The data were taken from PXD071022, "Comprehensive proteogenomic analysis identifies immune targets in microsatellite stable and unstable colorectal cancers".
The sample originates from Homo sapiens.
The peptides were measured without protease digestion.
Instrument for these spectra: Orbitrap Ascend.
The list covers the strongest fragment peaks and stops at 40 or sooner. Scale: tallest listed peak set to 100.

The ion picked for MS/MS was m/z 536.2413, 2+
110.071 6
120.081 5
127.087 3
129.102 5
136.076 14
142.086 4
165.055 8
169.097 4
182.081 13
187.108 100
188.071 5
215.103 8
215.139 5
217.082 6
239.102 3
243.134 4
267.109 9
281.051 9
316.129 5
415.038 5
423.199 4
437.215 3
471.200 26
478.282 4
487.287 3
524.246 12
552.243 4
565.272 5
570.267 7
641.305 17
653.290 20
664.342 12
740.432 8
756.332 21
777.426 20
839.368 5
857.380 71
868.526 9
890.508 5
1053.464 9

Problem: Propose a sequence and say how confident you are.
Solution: DVTDAVHEW
ID confidence: 99%

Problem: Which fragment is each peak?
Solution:
a2 187.108
y7 857.380
y3 471.200
y6 756.332
y5 641.305
internal HE 267.109
b2 215.103
y4 570.267
imm(H) 110.071
internal TD 217.082
y7-H2O 839.368
y2-H2O 316.129
internal DAVH 423.199
internal AVHE 437.215

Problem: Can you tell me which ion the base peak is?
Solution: Ion a2 is the peak at m/z 187.108: the first 2 residues (DV), charge 1+, minus CO.

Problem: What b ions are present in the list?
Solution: b2.

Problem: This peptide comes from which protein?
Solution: Transforming growth factor beta-2 proprotein (TGFB2, P61812), residues 202 to 210.